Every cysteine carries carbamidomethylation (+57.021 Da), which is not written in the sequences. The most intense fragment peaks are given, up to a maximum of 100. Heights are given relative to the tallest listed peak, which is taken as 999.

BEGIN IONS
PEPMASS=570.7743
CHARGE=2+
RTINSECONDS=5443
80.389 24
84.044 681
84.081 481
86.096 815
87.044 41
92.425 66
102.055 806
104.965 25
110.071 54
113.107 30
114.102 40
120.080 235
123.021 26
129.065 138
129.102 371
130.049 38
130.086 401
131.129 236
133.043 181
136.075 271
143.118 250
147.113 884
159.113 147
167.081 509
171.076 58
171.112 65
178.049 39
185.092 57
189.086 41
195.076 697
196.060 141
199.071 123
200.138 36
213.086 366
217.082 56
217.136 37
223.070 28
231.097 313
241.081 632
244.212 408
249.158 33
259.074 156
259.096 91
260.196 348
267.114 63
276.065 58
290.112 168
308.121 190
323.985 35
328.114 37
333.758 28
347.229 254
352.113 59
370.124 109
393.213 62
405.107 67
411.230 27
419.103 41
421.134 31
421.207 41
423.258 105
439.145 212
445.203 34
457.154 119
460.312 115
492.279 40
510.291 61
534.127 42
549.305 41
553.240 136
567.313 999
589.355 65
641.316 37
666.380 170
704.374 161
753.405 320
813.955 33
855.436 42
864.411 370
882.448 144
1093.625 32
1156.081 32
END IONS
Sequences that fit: {"EEESVGSYIK": "99%"}
Modified residues: none
Formula: C49H77N11O20
Monoisotopic mass: 1139.5346 Da
Precursor mass error: -0.5 ppm
Matched intensity: 58%
Specificity: one end was not made by the enzyme
Order not fixed by the main ion series: none
Peak identities: 84.044 [imm(E-H2O)], 84.081 [imm(K-NH3)], 86.096 [imm(L/I)], 102.055 [a1], 129.102 [y1-H2O], 130.086 [y1-NH3], 136.075 [imm(Y)], 147.113 [y1], 189.086 [int(ES-CO)], 199.071 [int(ES-H2O)], 217.082 [int(ES)], 231.097 [a2], 241.081 [b2-H2O], 260.196 [y2], 290.112 [int(GSY-H2O)], 308.121 [int(GSY)], 370.124 [b3-H2O], 421.207 [int(GSYI)], 423.258 [y3], 457.154 [b4-H2O], 492.279 [y4-H2O], 510.291 [y4], 549.305 [y5-H2O], 567.313 [y5], 666.380 [y6], 753.405 [y7], 882.448 [y8]

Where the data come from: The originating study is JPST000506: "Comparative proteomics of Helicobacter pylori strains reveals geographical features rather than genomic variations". Sample details: organism: Helicobacter pylori. Proteolytic enzyme: trypsin.